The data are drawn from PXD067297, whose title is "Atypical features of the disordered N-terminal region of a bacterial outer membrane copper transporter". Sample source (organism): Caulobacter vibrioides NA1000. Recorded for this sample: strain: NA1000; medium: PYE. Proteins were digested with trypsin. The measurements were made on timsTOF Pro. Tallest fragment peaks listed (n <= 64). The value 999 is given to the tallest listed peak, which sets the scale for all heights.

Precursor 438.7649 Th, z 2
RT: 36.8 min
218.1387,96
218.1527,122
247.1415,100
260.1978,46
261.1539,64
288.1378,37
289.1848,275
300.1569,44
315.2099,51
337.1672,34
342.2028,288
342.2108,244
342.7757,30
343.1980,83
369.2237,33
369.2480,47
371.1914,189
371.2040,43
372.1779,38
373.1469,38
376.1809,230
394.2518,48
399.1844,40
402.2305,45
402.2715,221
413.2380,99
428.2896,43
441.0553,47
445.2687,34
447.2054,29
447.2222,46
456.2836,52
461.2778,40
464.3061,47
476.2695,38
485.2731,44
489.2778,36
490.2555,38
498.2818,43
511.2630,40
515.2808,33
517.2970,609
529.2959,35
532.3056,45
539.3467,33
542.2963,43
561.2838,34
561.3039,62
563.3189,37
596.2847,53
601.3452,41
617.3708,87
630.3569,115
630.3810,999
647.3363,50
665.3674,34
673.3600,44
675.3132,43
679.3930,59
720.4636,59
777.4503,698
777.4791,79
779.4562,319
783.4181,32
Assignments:
630.3810,y6
777.4503,y7
517.2970,y5
342.2028,internal-LDL
289.1848,y3
342.2108,b3-H2O
402.2715,y4
371.1914,internal-DLAA
218.1527,y2
247.1415,b2
413.2380,internal-LDLA
300.1569,internal-DLA
Candidates:
- VFLDLAAK (confidence 99%)
PTMs: none | Monoisotopic mass: 875.5117 Da | Explained intensity: 57% | Backbone bonds with an ion: 6 of 7 | From protein: ABM family monooxygenase (CCNA_02216, A0A0H3CA45) | Stretches of unproven order: A7-K8